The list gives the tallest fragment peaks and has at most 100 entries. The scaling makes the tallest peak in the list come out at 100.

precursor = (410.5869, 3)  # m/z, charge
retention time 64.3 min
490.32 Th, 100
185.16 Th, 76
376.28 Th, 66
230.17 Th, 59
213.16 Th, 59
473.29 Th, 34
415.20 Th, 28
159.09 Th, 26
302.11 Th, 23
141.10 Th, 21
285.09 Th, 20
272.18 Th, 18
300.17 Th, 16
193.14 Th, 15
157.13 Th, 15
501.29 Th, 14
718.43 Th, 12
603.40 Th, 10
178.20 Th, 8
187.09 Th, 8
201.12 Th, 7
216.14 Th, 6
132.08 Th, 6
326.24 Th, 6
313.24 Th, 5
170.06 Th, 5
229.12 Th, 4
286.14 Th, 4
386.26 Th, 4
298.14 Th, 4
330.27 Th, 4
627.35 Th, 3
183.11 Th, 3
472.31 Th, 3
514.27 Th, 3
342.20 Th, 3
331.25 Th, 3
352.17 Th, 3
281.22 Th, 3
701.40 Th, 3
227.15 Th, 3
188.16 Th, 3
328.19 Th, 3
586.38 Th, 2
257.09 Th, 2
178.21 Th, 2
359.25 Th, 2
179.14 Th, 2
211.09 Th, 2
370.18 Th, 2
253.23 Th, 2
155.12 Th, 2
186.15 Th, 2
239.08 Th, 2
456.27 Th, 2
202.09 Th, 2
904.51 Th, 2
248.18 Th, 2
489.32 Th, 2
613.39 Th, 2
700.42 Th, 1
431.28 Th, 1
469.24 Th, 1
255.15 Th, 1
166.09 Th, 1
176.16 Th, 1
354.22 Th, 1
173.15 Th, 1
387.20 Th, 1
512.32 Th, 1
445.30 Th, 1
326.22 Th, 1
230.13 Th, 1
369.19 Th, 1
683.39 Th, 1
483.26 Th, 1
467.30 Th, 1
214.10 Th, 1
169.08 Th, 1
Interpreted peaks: 490.32 (y2+), 185.16 (a2+), 376.28 (y1+), 230.17 (cleaved tag), 213.16 (b2+), 473.29 (y2-NH3+), 415.20 (int. LWD), 159.09 (Imm-W), 302.11 (int. WD), 272.18 (int. LW-CO), 300.17 (int. LW), 718.43 (y4+), 603.40 (y3+), 201.12 (int. DI-CO), 326.24 (b3+), 229.12 (int. DI), 627.35 (b5+), 472.31 (y2-H2O+), 514.27 (int. VLWD), 701.40 (y4-NH3+), 586.38 (y3-NH3+), 359.25 (y1-NH3+), 904.51 (y5+), 700.42 (y4-H2O+), 512.32 (b4+)
Top candidate: LVLWDINK[TMT6plex]
Est. probability: 99%
Next best: none in contention
Molecular formula: C56[13C]4H97N12[15N]O14

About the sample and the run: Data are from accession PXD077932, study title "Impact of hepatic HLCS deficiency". The sample comes from Mus musculus. Proteolytic enzyme: trypsin. Acquisition: HCD on Orbitrap Fusion Lumos.